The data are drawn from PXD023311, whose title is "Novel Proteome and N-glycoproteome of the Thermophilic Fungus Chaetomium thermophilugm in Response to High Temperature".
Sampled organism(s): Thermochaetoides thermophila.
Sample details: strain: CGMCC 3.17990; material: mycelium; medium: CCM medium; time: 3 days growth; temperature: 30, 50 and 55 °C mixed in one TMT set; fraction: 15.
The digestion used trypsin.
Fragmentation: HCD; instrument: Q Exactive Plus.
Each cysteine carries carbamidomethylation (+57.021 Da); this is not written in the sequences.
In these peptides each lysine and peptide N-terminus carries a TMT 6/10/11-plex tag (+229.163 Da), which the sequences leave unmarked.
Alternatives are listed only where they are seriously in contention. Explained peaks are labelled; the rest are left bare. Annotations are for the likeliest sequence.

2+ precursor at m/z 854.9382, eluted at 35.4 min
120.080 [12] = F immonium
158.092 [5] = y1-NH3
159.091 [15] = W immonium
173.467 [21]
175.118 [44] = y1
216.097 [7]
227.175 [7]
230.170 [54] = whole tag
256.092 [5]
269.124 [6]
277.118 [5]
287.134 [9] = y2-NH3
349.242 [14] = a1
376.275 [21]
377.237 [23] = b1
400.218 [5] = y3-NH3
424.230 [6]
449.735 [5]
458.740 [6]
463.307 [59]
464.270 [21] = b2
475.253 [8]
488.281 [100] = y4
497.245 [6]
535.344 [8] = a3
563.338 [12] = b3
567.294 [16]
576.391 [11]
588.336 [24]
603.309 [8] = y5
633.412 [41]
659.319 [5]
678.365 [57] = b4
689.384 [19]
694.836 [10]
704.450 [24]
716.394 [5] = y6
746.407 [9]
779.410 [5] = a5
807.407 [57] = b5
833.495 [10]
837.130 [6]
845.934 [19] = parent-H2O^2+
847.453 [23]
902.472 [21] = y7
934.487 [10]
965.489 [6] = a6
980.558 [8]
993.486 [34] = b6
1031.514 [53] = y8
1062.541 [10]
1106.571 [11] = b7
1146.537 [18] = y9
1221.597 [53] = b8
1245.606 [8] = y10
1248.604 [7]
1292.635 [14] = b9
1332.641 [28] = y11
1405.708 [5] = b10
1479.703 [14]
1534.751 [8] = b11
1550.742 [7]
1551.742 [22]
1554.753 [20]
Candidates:
- FSVDEWIDALER (0.99)
Elemental formula: C75[13C]4H118N17[15N]O24; Theoretical neutral mass: 1707.8671 Da; Share of listed intensity explained: 62%; Source protein: non-specific serine/threonine protein kinase (CTHT_0007310, G0RYN4); Species: Chaetomium thermophilum; Precursor neutral mass: 1707.862 Da; Residues whose order the peaks leave open: none